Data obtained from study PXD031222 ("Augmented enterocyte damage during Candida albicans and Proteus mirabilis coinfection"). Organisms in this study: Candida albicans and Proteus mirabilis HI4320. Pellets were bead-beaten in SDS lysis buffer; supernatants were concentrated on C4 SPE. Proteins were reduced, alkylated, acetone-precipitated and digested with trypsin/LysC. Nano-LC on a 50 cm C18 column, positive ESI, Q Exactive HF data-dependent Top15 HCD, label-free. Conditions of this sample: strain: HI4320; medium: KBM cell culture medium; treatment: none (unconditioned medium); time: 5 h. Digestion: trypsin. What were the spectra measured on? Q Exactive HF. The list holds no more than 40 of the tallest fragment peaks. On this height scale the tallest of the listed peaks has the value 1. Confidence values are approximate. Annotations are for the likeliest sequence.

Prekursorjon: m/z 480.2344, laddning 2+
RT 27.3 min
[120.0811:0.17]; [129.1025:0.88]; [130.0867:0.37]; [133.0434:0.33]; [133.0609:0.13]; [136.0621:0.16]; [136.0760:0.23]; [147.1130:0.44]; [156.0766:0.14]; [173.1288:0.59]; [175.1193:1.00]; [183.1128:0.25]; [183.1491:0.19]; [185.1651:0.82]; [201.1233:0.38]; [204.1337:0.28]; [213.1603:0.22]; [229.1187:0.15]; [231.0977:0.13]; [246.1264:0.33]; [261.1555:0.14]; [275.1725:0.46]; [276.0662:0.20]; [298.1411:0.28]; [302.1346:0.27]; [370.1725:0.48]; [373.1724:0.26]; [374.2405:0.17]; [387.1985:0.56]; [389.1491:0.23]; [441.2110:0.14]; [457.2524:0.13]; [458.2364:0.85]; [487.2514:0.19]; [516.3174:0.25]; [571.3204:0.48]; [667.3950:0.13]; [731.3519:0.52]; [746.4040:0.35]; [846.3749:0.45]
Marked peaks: 175.12 (y1), 387.20 (y3), 458.24 (y4), 571.32 (y5), 731.35 (y6), 846.37 (y7), 229.12 (b2), 389.15 (b3), 370.17 (y3-NH3), 441.21 (y4-NH3), 201.12 (a2), 133.04 (immonium C(cam))
Peptide call: IDC[Carbamidomethyl]LAPDR
Reliability: confident
Modified residues: carbamidomethylation on C3
Intensity explained: 40%
Bonds covered: 6 of 7
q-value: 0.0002
Source protein: Outer membrane protein A (ompA, B4EVD6)
Location: 337-344
Taxon: Proteus mirabilis
Precursor neutral mass: 958.454 Da
Termini: one end was not made by the enzyme